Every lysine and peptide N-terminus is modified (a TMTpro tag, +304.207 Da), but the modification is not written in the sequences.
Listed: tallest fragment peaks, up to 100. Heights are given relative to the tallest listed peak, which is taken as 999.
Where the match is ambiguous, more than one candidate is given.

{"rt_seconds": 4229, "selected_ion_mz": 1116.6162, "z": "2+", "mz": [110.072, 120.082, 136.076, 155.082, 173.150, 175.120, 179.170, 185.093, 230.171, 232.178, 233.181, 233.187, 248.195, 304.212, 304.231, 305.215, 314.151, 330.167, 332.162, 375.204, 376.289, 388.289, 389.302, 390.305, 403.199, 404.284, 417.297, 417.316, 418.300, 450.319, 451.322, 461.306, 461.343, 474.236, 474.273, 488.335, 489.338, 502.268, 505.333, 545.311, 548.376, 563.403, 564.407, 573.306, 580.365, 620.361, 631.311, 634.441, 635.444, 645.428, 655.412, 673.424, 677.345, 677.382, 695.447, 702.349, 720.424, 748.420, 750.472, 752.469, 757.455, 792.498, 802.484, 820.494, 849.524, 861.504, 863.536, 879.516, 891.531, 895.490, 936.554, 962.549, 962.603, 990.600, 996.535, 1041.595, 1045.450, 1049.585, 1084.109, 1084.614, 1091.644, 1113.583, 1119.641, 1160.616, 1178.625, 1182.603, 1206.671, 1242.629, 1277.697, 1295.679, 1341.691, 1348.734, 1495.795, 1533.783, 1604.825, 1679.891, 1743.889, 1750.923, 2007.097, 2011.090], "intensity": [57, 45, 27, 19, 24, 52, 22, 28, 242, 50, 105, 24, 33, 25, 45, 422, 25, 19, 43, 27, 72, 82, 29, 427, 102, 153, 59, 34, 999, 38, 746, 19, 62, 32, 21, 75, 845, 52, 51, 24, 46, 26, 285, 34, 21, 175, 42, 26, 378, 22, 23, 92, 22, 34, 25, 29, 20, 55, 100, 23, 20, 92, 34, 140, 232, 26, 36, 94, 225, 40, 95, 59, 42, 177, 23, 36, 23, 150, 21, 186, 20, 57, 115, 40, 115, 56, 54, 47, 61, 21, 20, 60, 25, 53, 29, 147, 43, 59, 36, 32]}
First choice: IAPSFAVESM(ox)EDALK (confidence 99%)
PTMs: oxidation on M10; Formula: C87[13C]14H164N18[15N]4O31S; Calculated mass: 2231.2005 Da; Precursor mass error: +7.8 ppm; Cleavages seen: 13 of 14; Source protein: Carbamoyl-phosphate synthase [ammonia], mitochondrial (Cps1, Q8C196); Organism: Mus musculus; Order not fixed by the main ion series: P3-S4
Annotated peaks: 120.08 = imm(F); 185.09 = internal PS; 305.22 = whole tag; 314.15 = internal PSF-H2O; 332.16 = internal PSF; 390.31 = a1+; 403.20 = internal APSF; 418.30 = b1+; 451.32 = y1+; 461.34 = a2+; 489.34 = b2+; 502.27 = internal PSFAV; 564.41 = y2+; 631.31 = internal PSFAVE; 635.44 = y3+; 645.43 = a4+; 655.41 = b4-H2O+; 673.42 = b4+; 750.47 = y4+; 792.50 = a5+; 802.48 = b5-H2O+; 820.49 = b5+; 861.50 = y5-H2O+; 863.54 = a6+; 879.52 = y5+; 891.53 = b6+; 962.55 = y6-CH4SO+; 962.60 = a7+; 990.60 = b7+; 1049.59 = y7-CH4SO+; 1084.61 = precursor-CH4SO++; 1091.64 = a8+; 1113.58 = y7+; 1119.64 = b8+; 1178.63 = y8-CH4SO+; 1206.67 = b9+; 1242.63 = y8+; 1277.70 = y9-CH4SO+; 1341.69 = y9+; 1348.73 = y10-CH4SO+; 1495.80 = y11-CH4SO+; 1533.78 = b12-CH4SO+; 1604.83 = b13-CH4SO+; 1679.89 = y13-CH4SO+; 1743.89 = y13+; 1750.92 = y14-CH4SO+

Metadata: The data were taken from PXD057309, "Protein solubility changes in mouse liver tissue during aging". organism=Mus musculus. Experimental condition: run type: fraction series; material: liver; fraction: 48. Protease for the digest: trypsin. Fragmentation: HCD; instrument: Orbitrap Exploris 480.